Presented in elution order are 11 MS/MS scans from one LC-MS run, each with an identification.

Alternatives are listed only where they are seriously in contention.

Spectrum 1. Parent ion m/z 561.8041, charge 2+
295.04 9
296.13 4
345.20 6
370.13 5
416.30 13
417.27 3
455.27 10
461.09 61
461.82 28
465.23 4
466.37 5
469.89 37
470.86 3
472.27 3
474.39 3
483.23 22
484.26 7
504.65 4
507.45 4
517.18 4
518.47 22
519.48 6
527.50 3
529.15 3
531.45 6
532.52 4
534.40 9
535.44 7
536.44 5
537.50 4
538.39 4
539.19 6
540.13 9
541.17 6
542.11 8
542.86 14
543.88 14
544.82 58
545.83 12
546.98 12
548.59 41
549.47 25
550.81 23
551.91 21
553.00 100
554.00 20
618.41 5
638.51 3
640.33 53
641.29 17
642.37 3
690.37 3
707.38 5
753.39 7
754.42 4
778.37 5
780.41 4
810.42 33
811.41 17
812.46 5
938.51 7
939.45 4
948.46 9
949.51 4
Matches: {"SPQGISHAAVR": "99%"}
Theoretical neutral mass: 1121.5942 Da
Observed mass: 1121.594 Da
Fragment matches:
y3	345.20
y4	416.30
y6	640.33
y7	753.39
y8	810.42
y9	938.51
y9++	469.89
y10++	518.47
b4	370.13
b5	483.23
b7	707.38
b8	778.37
b10	948.46
b3-H2O	295.04
b5-H2O	465.23
b7-NH3	690.37
a5	455.27
precursor-H2O++	553.00
y4 isotope	417.27
b5 isotope	484.26
y6 isotope	641.29
y7 isotope	754.42
y8 isotope	811.41
y9 isotope	939.45
b10 isotope	949.51

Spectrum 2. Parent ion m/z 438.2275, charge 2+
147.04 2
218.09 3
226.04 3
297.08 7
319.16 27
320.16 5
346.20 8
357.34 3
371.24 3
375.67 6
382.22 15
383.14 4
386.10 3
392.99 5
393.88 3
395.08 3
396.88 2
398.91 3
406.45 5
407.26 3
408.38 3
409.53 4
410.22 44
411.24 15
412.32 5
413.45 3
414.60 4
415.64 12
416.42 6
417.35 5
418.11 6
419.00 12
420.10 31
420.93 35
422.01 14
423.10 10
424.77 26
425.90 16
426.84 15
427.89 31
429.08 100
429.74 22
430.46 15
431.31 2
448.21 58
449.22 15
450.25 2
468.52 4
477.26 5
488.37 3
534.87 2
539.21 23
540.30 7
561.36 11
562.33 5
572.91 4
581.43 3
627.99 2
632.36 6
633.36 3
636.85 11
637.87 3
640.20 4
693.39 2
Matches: {"ENALETAK": "99%"}
Theoretical neutral mass: 874.4396 Da
Observed mass: 874.440 Da
Fragment matches:
y1	147.04
y2	218.09
y3	319.16
y4	448.21
y5	561.36
y6	632.36
b2-H2O	226.04
b3-H2O	297.08
b4-H2O	410.22
b5-H2O	539.21
b6-H2O	640.20
precursor-H2O++	429.08
y4 isotope	449.22
y5 isotope	562.33
y6 isotope	633.36

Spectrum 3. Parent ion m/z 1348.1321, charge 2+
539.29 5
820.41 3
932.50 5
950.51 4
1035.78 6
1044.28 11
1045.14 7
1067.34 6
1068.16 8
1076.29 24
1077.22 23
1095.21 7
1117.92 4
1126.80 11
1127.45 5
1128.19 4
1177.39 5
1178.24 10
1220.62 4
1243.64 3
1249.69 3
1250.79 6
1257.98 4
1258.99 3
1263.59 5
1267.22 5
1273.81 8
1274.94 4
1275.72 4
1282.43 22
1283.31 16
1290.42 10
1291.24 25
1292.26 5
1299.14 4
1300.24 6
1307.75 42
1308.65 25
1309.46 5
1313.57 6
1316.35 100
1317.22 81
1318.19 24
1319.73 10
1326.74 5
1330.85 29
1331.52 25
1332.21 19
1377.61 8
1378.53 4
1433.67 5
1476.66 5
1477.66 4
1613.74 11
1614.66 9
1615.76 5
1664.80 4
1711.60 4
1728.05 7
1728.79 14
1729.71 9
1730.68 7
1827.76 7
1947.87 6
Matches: {"DQVTTPQVVNHVNSNNQAQQM[+15.9949]AQK": "90%"}
Theoretical neutral mass: 2694.2780 Da
Observed mass: 2694.250 Da
Fragment matches:
y7	820.41
y11	1263.59
y12	1377.61
y13	1476.66
y14	1613.74
y19++	1076.29
y20++	1126.80
b9-H2O	950.51
y12 isotope	1378.53
y13 isotope	1477.66
y14 isotope	1614.66

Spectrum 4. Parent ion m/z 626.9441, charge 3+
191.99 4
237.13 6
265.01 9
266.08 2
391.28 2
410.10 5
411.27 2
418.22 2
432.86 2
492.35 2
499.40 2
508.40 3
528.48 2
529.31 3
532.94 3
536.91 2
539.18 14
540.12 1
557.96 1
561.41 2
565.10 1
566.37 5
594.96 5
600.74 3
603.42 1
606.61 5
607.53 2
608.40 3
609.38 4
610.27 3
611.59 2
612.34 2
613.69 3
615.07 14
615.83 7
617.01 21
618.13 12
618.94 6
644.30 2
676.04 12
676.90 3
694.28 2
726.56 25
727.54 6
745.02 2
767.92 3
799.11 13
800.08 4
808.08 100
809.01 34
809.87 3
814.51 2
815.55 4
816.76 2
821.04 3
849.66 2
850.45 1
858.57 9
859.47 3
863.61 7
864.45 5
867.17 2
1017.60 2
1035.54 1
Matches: {"YTYTDNKEGGEETPFK": "90%"}
Theoretical neutral mass: 1877.8319 Da
Observed mass: 1877.810 Da
Fragment matches:
y4	492.35
y12++	676.04
y13++	726.56
y14++	808.08
y14+++	539.18
y15++	858.57
b2	265.01
b4	529.31
b5	644.30
b8++	508.40
b12++	694.28
y14-H2O++	799.11
b3-H2O	410.10
a2	237.13
b3-H2O isotope	411.27

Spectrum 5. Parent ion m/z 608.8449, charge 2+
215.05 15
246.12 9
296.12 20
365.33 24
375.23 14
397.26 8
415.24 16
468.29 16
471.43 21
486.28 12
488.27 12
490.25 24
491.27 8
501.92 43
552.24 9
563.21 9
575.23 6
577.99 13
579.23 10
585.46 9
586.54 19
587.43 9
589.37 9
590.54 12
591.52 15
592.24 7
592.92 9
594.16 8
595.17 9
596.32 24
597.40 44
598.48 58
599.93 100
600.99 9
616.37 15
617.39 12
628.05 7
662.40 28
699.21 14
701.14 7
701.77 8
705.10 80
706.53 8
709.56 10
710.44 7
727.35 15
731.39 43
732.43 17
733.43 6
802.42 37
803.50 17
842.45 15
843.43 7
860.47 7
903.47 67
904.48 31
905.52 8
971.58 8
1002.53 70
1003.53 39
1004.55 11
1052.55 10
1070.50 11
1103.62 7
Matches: {"ITVTAQIDEVK": "99%"}
Theoretical neutral mass: 1215.6711 Da
Observed mass: 1215.675 Da
Fragment matches:
y2	246.12
y3	375.23
y4	490.25
y6	731.39
y7	802.42
y8	903.47
y9	1002.53
y9++	501.92
y10	1103.62
y10++	552.24
b2	215.05
b4	415.24
b5	486.28
b7	727.35
b8	842.45
b9	971.58
b10	1070.50
b3-H2O	296.12
b4-H2O	397.26
b5-H2O	468.29
b6-H2O	596.32
b10-H2O	1052.55
precursor-H2O++	599.93
y4 isotope	491.27
y6 isotope	732.43
y7 isotope	803.50
b8 isotope	843.43
y8 isotope	904.48
y9 isotope	1003.53

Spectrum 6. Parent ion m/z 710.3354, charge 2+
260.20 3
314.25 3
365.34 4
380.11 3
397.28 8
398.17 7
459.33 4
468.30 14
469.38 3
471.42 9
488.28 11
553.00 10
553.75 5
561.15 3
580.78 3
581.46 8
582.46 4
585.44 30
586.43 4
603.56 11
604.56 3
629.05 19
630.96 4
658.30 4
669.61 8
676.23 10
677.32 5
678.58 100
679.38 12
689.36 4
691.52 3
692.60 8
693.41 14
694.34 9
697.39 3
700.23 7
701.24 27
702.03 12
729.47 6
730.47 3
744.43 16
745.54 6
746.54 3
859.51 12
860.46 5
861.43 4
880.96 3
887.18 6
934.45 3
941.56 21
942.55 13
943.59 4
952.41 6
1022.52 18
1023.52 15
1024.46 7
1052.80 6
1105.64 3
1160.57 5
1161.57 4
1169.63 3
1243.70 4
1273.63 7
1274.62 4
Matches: {"YSM[+15.9949]YDYLAHIK": "99%"}
Theoretical neutral mass: 1418.6540 Da
Source protein: Glucosaminidase domain-containing protein (lytG, R4Z8D7)
Observed mass: 1418.656 Da
Fragment matches:
y2	260.20
y3	397.28
y4	468.30
y5	581.46
y6	744.43
y7	859.51
y8	1022.52
y9	1169.63
y9++	585.44
y10++	629.05
b3	398.17
b4	561.15
b5	676.23
b7	952.41
b9	1160.57
b10	1273.63
b3-H2O	380.11
b5-H2O	658.30
b7-H2O	934.45
precursor-H2O++	701.24
y4 isotope	469.38
y5 isotope	582.46
b5 isotope	677.32
y6 isotope	745.54
y7 isotope	860.46
b9 isotope	1161.57
b10 isotope	1274.62

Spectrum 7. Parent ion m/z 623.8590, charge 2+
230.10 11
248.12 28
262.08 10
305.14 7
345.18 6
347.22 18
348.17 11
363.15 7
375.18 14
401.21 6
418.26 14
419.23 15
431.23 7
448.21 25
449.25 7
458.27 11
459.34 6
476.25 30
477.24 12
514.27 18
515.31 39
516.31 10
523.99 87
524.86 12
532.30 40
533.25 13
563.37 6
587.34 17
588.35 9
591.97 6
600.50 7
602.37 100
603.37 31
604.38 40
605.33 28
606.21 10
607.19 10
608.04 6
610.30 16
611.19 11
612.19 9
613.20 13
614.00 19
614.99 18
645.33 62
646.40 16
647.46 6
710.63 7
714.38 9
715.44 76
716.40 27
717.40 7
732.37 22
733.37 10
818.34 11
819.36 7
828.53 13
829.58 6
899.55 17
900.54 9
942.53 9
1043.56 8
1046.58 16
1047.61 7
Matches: {"TVM[+15.9949]AILSPLTGK": "99%"}
Theoretical neutral mass: 1245.7003 Da
Observed mass: 1245.703 Da
Fragment matches:
y3	305.14
y4	418.26
y5	515.31
y6	602.37
y7	715.44
y8	828.53
y9	899.55
y10	1046.58
y10++	523.99
b3	348.17
b4	419.23
b5	532.30
b6	645.33
b7	732.37
b9	942.53
b10	1043.56
b5-H2O	514.27
b7-H2O	714.38
y5 isotope	516.31
b5 isotope	533.25
y6 isotope	603.37
b6 isotope	646.40
y7 isotope	716.40
b7 isotope	733.37
y9 isotope	900.54
y10 isotope	1047.61

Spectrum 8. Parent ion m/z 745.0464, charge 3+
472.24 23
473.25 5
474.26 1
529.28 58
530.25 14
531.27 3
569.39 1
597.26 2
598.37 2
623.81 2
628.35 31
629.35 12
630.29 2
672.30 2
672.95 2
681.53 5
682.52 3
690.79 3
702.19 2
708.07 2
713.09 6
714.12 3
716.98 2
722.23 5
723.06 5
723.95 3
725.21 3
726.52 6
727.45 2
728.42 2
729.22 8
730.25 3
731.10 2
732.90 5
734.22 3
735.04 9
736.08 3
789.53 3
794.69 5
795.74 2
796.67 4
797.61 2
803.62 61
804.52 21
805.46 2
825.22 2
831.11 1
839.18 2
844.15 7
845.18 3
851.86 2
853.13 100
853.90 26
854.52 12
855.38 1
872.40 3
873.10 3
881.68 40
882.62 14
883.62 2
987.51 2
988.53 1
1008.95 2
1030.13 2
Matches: {"EIVQYAADKDIDMIVGPEAR": "90%"}
Theoretical neutral mass: 2232.1096 Da
Source protein: Adenine phosphoribosyltransferase (apt, Q8E4W5)
Observed mass: 2232.117 Da
Fragment matches:
y4	472.24
y5	529.28
y6	628.35
b12++	681.53
b14++	803.62
b15++	853.13
b16++	881.68
y8-H2O	854.52
y4 isotope	473.25
y5 isotope	530.25
y6 isotope	629.35
y8-H2O isotope	855.38

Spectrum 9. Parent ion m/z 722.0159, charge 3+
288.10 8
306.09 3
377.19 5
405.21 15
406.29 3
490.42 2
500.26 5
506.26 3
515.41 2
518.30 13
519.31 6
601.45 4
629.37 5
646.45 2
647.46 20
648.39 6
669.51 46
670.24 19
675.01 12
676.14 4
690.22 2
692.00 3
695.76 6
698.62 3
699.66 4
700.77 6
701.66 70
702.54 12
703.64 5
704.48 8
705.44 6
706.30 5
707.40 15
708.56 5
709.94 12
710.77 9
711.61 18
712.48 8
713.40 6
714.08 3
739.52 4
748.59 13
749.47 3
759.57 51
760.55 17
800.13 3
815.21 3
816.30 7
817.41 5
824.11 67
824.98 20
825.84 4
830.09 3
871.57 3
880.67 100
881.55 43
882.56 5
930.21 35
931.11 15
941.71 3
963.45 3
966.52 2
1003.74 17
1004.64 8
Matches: {"GTFVIEPERGDFFYNASSK": "99%"}
Theoretical neutral mass: 2163.0273 Da
Source protein: D-alanyl-D-alanine carboxypeptidase (ykuD, A0AB74H6L7)
Observed mass: 2163.026 Da
Fragment matches:
y5	506.26
y6	669.51
y7	816.30
y8	963.45
y11++	646.45
y13++	759.57
y14++	824.11
y15++	880.67
y16++	930.21
y17++	1003.74
b3	306.09
b4	405.21
b5	518.30
b6	647.46
b9++	515.41
b11++	601.45
b12++	675.01
b13++	748.59
b14++	830.09
b3-H2O	288.10
b6-H2O	629.37
b4 isotope	406.29
b5 isotope	519.31
b6 isotope	648.39

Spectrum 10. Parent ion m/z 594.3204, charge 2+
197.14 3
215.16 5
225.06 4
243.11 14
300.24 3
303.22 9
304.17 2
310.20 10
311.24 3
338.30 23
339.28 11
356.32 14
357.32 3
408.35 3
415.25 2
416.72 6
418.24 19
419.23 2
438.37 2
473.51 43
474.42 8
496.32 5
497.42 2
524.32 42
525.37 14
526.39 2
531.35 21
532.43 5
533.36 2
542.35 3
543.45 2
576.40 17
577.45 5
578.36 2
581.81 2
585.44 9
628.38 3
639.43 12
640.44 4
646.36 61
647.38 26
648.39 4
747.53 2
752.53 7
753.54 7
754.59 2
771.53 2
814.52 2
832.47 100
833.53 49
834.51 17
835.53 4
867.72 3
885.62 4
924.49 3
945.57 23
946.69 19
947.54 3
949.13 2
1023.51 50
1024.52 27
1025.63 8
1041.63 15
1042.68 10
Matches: {"ELIWDLDGVK": "99%"}
Theoretical neutral mass: 1186.6234 Da
Observed mass: 1186.626 Da
Fragment matches:
y3	303.22
y4	418.24
y5	531.35
y6	646.36
y7	832.47
y7++	416.72
y8	945.57
y8++	473.51
b2	243.11
b3	356.32
b4	542.35
b7	885.62
y6-H2O	628.38
y7-H2O	814.52
b3-H2O	338.30
b4-H2O	524.32
b5-H2O	639.43
b6-H2O	752.53
b8-H2O	924.49
b9-H2O	1023.51
a2	215.16
b9 or y9-NH3	1041.63
precursor-H2O++	585.44
b3 isotope	357.32
y4 isotope	419.23
b4-H2O isotope	525.37
y5 isotope	532.43
b5-H2O isotope	640.44
y6 isotope	647.38
y7 isotope	833.53
b9-H2O isotope	1024.52

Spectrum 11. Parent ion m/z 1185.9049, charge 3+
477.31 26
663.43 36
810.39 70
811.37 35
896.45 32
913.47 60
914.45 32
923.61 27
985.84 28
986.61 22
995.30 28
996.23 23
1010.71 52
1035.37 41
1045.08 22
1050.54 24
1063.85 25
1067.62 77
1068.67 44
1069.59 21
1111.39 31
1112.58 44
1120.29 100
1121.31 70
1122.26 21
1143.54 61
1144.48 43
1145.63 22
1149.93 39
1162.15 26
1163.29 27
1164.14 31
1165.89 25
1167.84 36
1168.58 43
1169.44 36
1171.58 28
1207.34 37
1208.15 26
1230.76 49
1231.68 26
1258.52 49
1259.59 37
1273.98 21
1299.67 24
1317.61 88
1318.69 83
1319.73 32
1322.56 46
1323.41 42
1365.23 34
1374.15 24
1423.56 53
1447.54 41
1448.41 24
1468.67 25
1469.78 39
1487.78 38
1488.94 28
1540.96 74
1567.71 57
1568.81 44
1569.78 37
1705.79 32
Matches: {"AAANDSYGYTEDPIVSSDIVGISYGSLFDATQTK": "90%"}
Theoretical neutral mass: 3554.6577 Da
Observed mass: 3554.693 Da
Fragment matches:
y4	477.31
y6	663.43
y7	810.39
y8	923.61
y9	1010.71
y10	1067.62
y11	1230.76
y12	1317.61
y14	1487.78
y19++	995.30
y22++	1149.93
y23++	1207.34
y25++	1322.56
b9	913.47
b11	1143.54
b12	1258.52
b14	1468.67
b15	1567.71
b19++	985.84
b20++	1035.37
b21++	1063.85
b22++	1120.29
b25++	1273.98
b28++	1447.54
y10-NH3	1050.54
y12-H2O	1299.67
y7 isotope	811.37
b9 isotope	914.45
y10 isotope	1068.67
b11 isotope	1144.48
y11 isotope	1231.68
b12 isotope	1259.59
y12 isotope	1318.69
y14 isotope	1488.94
b15 isotope	1568.81

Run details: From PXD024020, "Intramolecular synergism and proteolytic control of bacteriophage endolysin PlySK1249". Species listed for the study: Streptococcus agalactiae FSL S3-026 and Streptococcus dysgalactiae subsp. equisimilis SK1249. Proteolysis: trypsin. The fragment scans are low resolution (about ±0.5 m/z).